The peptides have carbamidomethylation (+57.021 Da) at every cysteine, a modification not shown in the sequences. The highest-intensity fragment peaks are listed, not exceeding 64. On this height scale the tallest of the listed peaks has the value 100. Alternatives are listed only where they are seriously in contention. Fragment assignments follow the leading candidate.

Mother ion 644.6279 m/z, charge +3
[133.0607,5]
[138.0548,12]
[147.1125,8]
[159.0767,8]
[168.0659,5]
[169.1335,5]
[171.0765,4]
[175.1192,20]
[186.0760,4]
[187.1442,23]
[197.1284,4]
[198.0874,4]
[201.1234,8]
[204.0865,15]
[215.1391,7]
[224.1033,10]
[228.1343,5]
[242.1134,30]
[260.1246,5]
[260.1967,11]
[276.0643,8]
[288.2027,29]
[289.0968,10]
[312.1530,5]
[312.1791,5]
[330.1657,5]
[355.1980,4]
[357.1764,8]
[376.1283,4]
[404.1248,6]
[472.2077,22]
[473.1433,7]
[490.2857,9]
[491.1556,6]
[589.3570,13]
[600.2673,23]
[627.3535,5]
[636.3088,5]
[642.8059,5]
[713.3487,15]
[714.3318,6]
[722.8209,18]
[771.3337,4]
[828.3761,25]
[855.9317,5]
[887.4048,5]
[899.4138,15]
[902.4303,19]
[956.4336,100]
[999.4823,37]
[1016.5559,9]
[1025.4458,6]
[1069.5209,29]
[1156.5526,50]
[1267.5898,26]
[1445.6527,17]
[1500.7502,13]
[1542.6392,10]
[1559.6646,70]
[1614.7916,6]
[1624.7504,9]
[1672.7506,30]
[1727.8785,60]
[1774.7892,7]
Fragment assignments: y1 +R at 175.1192, y2 +H at 312.1791, y3 +C at 472.2077, y4 +Q at 600.2673, y5 +I at 713.3487, y5²⁺ at 357.1764, y6 +D at 828.3761, y7 +A at 899.4138, y8 +G at 956.4336, y9 +L at 1069.5209, y10 +S at 1156.5526, y11²⁺ +Q at 642.8059, y12²⁺ +C at 722.8209, y13 +D at 1559.6646, y14 +L at 1672.7506, y15²⁺ +T at 887.4048, b2 +AS at 159.0767, b3 +T at 260.1246, y11-NH3 at 1267.5898, y13-NH3 at 1542.6392, y13-H2O²⁺ at 771.3337, b3-H2O at 242.1134, b4-H2O at 355.1980, int(TL-CO) at 187.1442, int(TL-H2O) at 197.1284, int(SL) at 201.1234, int(TL) at 215.1391, int(DC) at 276.0643, int(CQ) at 289.0968, int(TLD-H2O) at 312.1530, int(TLD) at 330.1657, int(CQS) at 376.1283, int(DCQ) at 404.1248, int(DCQS) at 491.1556
Sequence: ASTLDCQSLGADIQCHR
P(correct): 0.99
PTMs: only the fixed ones
Precursor mass error: -0.3 ppm
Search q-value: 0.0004
Protein match: CLIC N-terminal domain-containing protein (NEMVEDRAFT_v1g242968, A7S5C0)
Protein's organism: Nematostella vectensis
Precursor neutral mass: 1930.862 Da
Residues whose order the peaks leave open: A1-S2

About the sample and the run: Sample from Nematostella vectensis. Digested with trypsin. Run on Q Exactive. These are deconvoluted peaks, so an ion of higher charge, the precursor included, can appear at its 1+ m/z.